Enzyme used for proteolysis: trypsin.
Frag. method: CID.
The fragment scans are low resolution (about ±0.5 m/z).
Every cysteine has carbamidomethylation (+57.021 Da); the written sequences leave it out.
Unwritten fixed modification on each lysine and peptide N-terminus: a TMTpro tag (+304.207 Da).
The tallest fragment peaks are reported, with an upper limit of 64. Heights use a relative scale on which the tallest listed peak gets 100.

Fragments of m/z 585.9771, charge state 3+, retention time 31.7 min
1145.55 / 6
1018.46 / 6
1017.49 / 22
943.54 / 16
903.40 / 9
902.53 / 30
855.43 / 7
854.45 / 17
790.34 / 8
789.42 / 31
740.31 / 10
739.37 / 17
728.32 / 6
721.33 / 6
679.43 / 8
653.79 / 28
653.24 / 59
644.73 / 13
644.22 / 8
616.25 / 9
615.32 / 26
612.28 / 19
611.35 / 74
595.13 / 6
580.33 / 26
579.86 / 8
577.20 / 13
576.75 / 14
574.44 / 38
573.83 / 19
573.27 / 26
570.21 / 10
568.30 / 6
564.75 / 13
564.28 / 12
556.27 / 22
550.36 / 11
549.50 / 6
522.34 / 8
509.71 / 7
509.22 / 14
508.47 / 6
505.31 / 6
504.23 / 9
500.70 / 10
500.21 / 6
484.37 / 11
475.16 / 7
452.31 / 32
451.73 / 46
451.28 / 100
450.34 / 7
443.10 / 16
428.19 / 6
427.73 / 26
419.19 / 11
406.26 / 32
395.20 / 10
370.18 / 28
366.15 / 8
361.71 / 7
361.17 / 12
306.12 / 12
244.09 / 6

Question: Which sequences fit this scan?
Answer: TPDGNLDQCK, 99%

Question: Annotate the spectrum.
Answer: 451.28 [y1]; 611.35 [y2]; 653.24 [b9^2+]; 451.73 [b6^2+]; 406.26 [b1]; 789.42 [b5]; 902.53 [b6]; 370.18 [y3^2+]; 427.73 [y4^2+]; 573.27 [b8^2+]; 580.33 [precursor-H2O^3+]; 1017.49 [b7]; 612.28 [y2 13C]; 854.45 [y4]; 739.37 [y3]; 509.22 [b7^2+]; 564.28 [b8-H2O^2+]; 484.37 [y5^2+]; 740.31 [y3 13C]; 570.21 [y7^2+]; 395.20 [b5^2+]; 903.40 [b6 13C]; 790.34 [b5 13C]; 644.22 [b9-H2O^2+]; 855.43 [y4 13C]; 1018.46 [b7 13C]; 500.21 [b7-H2O^2+]; 721.33 [y3-H2O]; 1145.55 [b8]

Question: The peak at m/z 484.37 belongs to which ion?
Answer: The signal at m/z 484.37 is annotated y5^2+: the last 5 residues (LDQCK), charge 2+.

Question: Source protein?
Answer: High affinity cationic amino acid transporter 1 (SLC7A1, P30825), residues 620 to 629.

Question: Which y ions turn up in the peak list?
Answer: y1, y2, y3, y4, y5 and y7.

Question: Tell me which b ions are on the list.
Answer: b1, b5, b6, b7, b8 and b9.